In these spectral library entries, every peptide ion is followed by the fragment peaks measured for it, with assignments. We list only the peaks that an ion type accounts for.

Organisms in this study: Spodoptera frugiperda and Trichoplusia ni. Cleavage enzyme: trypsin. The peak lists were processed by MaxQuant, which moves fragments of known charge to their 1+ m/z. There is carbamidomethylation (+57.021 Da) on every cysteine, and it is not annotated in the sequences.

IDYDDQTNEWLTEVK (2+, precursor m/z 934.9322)
```
129.102|146 <y(1)-H2O>
136.076|1000 <immonium Y>
147.113|214 <y(1)>
229.119|870 <b(2)>
246.181|344 <y(2)>
251.104|597 <internal-DY-CO>
279.099|320 <internal-DY>
375.229|286 <y(3)>
394.122|266 <internal-DYD>
476.274|806 <y(4)>
589.357|387 <y(5)>
775.434|345 <y(6)>
1119.565|572 <y(9)>
1230.624|241 <y(10)-NH3>
1477.686|355 <y(12)>
```
Certainty: 99%

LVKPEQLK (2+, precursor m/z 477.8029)
```
129.102|596 <y(1)-H2O>
130.085|20 <y(1)-NH3>
147.113|69 <y(1)>
185.165|355 <a(2)>
213.160|84 <b(2)>
227.102|47 <internal-PE>
228.171|74 <internal-VK>
260.197|20 <y(2)>
355.160|174 <internal-PEQ>
355.200|13 <internal-KPE>
363.214|19 <y(6)-NH3++>
370.245|20 <y(3)-H2O>
371.228|47 <y(3)-NH3>
388.256|40 <y(3)>
421.260|21 <y(7)++>
468.243|95 <internal-PEQL>
483.257|13 <internal-KPEQ>
517.302|43 <y(4)>
596.341|63 <y(5)-H2O>
597.331|44 <y(5)-NH3>
614.351|1000 <y(5)>
695.409|17 <b(6)>
724.436|37 <y(6)-H2O>
725.422|19 <y(6)-NH3>
742.446|789 <y(6)>
841.519|89 <y(7)>
954.599|211 <p>
```
Certainty: 99%